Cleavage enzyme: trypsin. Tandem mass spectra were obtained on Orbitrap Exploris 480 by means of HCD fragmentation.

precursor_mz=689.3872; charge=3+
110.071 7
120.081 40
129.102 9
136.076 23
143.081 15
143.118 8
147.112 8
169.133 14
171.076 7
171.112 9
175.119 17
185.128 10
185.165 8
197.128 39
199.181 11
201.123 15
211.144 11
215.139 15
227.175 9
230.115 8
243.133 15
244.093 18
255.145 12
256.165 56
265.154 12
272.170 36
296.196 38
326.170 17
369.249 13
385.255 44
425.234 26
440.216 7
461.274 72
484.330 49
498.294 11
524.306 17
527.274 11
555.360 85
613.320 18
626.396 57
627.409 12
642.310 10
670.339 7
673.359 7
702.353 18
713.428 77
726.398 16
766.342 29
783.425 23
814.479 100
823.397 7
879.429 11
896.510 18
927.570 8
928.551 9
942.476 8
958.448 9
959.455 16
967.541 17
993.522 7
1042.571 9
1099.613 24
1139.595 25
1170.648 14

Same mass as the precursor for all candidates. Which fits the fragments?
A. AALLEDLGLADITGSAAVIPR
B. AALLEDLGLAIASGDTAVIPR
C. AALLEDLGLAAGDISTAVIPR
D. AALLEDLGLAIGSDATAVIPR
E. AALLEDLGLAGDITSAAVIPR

E, peptide AALLEDLGLAGDITSAAVIPR. b and y ions matched to peaks: 18 for A, 16 for B, 16 for C, 16 for D and 22 for E.

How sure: confident
What each peak is: 143.081 [b2] | 143.118 [internal-LG-CO] | 171.112 [internal-LG] | 175.119 [y1] | 185.128 [internal-AL] | 197.128 [internal-IT-H2O] | 199.181 [internal-LL-CO] | 211.144 [internal-IP] | 215.139 [internal-IT] | 227.175 [internal-LL] | 230.115 [internal-SAA] | 243.133 [internal-LE] | 244.093 [internal-AGD] | 255.145 [y2-NH3] | 256.165 [b3] | 272.170 [y2] | 369.249 [b4] | 385.255 [y3] | 484.330 [y4] | 498.294 [b5] | 555.360 [y5] | 613.320 [b6] | 626.396 [y6] | 713.428 [y7] | 726.398 [b7] | 783.425 [b8] | 814.479 [y8] | 896.510 [b9] | 927.570 [y9] | 967.541 [b10] | 1042.571 [y10] | 1099.613 [y11] | 1139.595 [b12] | 1170.648 [y12]